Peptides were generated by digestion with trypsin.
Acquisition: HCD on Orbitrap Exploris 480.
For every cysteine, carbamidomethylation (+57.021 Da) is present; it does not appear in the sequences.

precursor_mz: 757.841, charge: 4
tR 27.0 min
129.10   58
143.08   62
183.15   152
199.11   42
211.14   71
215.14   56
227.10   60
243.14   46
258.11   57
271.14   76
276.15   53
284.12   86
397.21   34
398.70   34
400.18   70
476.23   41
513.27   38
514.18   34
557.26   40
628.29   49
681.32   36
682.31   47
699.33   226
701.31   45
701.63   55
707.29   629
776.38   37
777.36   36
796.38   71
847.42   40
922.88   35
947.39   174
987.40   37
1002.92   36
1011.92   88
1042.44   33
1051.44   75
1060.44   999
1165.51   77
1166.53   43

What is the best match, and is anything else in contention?
AAQELDAPIPEGDDDEEKEEAGKDAEEK
Posterior probability: 0.99

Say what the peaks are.
- 129.10: y1-H2O
- 143.08: b2
- 183.15: int(PI-CO)
- 199.11: int(PE-CO)
- 211.14: int(PI)
- 215.14: int(EL-CO)
- 227.10: int(PE)
- 243.14: int(EL)
- 258.11: int(QE)
- 271.14: b3
- 276.15: y2
- 284.12: int(DAP)
- 397.21: int(LDAP)
- 400.18: b4
- 476.23: y4
- 513.27: b5
- 514.18: int(PEGDD)
- 628.29: b6
- 681.32: b7-H2O
- 682.31: b7-NH3
- 699.33: b7
- 707.29: y19^3
- 776.38: y7
- 796.38: b8
- 847.42: y8
- 947.39: y17^2
- 1002.92: y18-H2O^2
- 1011.92: y18^2
- 1051.44: y19-H2O^2
- 1060.44: y19^2
- 1165.51: y21^2